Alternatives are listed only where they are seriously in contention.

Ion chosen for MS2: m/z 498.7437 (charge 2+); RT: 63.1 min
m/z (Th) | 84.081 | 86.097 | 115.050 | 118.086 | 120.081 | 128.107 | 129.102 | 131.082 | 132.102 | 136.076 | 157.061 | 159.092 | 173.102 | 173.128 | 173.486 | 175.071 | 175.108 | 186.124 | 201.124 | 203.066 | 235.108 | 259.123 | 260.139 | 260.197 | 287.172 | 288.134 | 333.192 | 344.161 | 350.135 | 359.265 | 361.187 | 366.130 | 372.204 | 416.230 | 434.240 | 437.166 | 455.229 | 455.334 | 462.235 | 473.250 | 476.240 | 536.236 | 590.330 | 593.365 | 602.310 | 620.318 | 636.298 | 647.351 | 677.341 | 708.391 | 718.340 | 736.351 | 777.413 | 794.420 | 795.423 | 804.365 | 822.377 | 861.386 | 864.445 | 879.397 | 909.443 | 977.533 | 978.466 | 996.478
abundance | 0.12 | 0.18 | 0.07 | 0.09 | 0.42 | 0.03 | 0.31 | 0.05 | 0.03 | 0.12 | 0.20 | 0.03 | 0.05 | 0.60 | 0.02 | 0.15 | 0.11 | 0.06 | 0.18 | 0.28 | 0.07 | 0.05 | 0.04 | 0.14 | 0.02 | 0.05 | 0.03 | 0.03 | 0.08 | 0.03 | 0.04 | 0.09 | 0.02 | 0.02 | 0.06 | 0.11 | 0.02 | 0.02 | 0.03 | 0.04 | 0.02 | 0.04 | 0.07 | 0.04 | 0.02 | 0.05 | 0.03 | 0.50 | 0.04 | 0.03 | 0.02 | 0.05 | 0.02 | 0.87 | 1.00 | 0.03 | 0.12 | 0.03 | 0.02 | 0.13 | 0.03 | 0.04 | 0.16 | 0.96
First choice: SDFGKTWGV [secure]
Chemical formula: C46H65N11O14
Monoisotopic mass: 995.4712 Da
Cleavages seen: 8 of 8
Protein: Laminin subunit beta-1 (LAMB1, P07942)
Neutral mass: 995.473 Da
Stretches of unproven order: none
Fragment assignments: 84.08: K-NH3 immonium; 118.09: y1; 120.08: F immonium; 159.09: W immonium; 175.07: a2; 175.11: y2; 203.07: b2; 259.12: b5-H2O²⁺; 287.17: internal GKT; 333.19: internal FGK; 350.14: b3; 361.19: y3; 416.23: internal KTW; 434.24: internal FGKT; 455.23: y8²⁺; 462.24: y4; 473.25: internal GKTW; 590.33: y5; 636.30: b6; 647.35: y6; 794.42: y7; 804.37: b7-H2O; 822.38: b7; 861.39: b8-H2O; 879.40: b8; 909.44: y8; 996.48: precursor
Probable co-eluting peptide: SISDYAVKI, charge 2, m/z 498.27; its peaks: 132.10: y1; 201.12: b2; 260.20: y2; 359.27: y3; 593.37: y5; 708.39: y6; 736.35: b7; 795.42: y7; 864.45: b8

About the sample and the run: Sample source (organism): Homo sapiens. Experimental condition: run type: fraction series; strain: SK-N-MC expressing HLA-A*02:01; material: cells; health: Ewing sarcoma; treatment: untreated; extract: HLA class I peptides (bb7.2 immunoprecipitation); fraction: 1. Digestion: none; peptides measured without protease treatment. Instrument = Orbitrap Fusion.